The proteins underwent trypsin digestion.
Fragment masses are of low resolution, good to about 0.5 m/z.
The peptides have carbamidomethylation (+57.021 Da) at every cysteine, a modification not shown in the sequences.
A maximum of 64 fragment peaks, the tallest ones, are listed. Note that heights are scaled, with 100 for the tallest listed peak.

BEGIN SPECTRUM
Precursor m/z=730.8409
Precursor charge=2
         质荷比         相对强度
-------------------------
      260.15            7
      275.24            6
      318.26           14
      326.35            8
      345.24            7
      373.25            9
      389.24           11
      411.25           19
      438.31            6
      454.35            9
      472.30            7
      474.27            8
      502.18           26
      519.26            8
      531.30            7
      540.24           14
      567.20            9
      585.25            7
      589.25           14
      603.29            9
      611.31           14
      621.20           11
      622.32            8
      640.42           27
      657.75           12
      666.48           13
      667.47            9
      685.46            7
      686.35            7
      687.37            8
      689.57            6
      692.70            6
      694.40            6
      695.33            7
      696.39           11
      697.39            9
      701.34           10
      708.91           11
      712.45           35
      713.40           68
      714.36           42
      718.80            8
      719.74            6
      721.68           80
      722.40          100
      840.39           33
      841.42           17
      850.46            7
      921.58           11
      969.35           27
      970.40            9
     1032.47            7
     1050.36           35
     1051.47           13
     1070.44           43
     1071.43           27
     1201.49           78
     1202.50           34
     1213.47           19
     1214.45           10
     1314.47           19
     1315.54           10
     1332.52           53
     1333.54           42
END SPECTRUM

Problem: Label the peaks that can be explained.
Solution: b2 = 260.15; b3-H2O = 373.25; y3 = 411.25; b4-H2O = 474.27; y4 = 540.24; b5-H2O = 603.29; y5 = 611.31; b5 = 621.20; b11^2 or y11-H2O^2 = 657.75; p-H2O^2 = 721.68; y7 = 840.39; y7 isotope = 841.42; b7 = 850.46; y8 = 969.35; y8 isotope = 970.40; b9-H2O = 1032.47; b9 = 1050.36; b9 isotope = 1051.47; y9 = 1070.44; y9 isotope = 1071.43; y10 = 1201.49; y10 isotope = 1202.50; b10 = 1213.47; b10 isotope = 1214.45; b11 = 1314.47; y11 = 1332.52; y11 isotope = 1333.54

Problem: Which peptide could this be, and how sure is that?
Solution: KMMTETQAEYTK (prob. 99%)

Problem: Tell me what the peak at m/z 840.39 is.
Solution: At m/z 840.39: y7, corresponding to the last 7 residues (TQAEYTK), charge 1+.

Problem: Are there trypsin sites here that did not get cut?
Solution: 1, located after K1.